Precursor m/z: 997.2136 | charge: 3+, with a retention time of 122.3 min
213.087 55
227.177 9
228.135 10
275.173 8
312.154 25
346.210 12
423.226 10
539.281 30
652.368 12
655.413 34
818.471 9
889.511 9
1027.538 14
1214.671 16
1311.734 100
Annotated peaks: 1311.73 y13+ | 213.09 internal PD | 655.41 y7+ | 539.28 internal PDVLN | 312.15 internal PDV | 1214.67 y12+ | 1027.54 b10+ | 346.21 y4+ | 652.37 internal PDVLNL | 228.14 internal LN | 423.23 internal LPPD | 227.18 b2+ | 889.51 y9+ | 818.47 y8+ | 275.17 y3+
Best candidate: ILSQANADTLPDVLNLPPDIAYPLVAAGK
Chance of being right: 0.90
PTMs: none | Chemical formula: C136H221N33O42 | Theoretical neutral mass: 2988.6172 Da | Mass error: +0.6 ppm | Explained intensity: 100% | Bond coverage: 9 of 28 | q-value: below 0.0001 | Observed mass: 2988.619 Da | Order not fixed by the main ion series: S3-L10, P11-L16, P18-I20, P23-V25, A27-K29

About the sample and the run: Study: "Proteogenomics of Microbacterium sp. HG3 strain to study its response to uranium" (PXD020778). The specimen is from Microbacterium sp. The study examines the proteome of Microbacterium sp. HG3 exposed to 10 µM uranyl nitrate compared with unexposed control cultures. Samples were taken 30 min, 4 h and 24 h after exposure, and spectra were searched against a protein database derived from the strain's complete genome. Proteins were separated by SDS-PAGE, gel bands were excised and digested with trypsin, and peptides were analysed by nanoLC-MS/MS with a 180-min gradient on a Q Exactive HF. The sample: strain: HG3. Proteins were digested with trypsin. Instrument | Q Exactive HF.